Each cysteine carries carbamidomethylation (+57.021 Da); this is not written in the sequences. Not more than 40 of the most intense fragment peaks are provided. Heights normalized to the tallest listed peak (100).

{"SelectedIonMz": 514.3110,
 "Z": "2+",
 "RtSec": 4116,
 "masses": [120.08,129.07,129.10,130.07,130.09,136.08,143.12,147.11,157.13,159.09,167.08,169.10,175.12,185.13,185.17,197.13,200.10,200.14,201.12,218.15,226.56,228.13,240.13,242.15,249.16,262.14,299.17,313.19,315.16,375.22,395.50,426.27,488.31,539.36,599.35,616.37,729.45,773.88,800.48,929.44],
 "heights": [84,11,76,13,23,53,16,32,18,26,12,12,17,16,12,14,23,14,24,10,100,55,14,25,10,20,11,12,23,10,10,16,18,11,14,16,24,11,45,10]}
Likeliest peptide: GGLAIQILDK
Posterior probability: 0.99
Competing matches: none
Modified residues: none
Molecular formula: C46H82N12O14
Matched intensity: 43%
Bond coverage: 7 of 9
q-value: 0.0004
From protein: 33 kDa chaperonin (hslO, H9U9P6)
Residues: 171-180
Specificity: one end was not made by the enzyme
Fragment matches: 147.11 is y1, 262.14 is y2, 375.22 is y3, 488.31 is y4, 616.37 is y5, 729.45 is y6, 800.48 is y7, 228.13 is b3, 299.17 is b4, 129.10 is y1-H2O, 130.09 is y1-NH3, 599.35 is y5-NH3, 200.14 is a3, 242.15 is internal-GLA, 313.19 is internal-AIQ, 426.27 is internal-LAIQ

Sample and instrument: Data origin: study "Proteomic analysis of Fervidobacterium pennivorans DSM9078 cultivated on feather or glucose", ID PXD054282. This sample is of Fervidobacterium pennivorans DSM 9078 origin. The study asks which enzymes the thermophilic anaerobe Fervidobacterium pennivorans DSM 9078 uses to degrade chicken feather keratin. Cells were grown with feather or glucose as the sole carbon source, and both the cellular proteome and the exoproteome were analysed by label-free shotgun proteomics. Conditions of this sample: strain: DSM 9078; genome: CP003260. Proteins were digested with trypsin. Run on Orbitrap Exploris 480.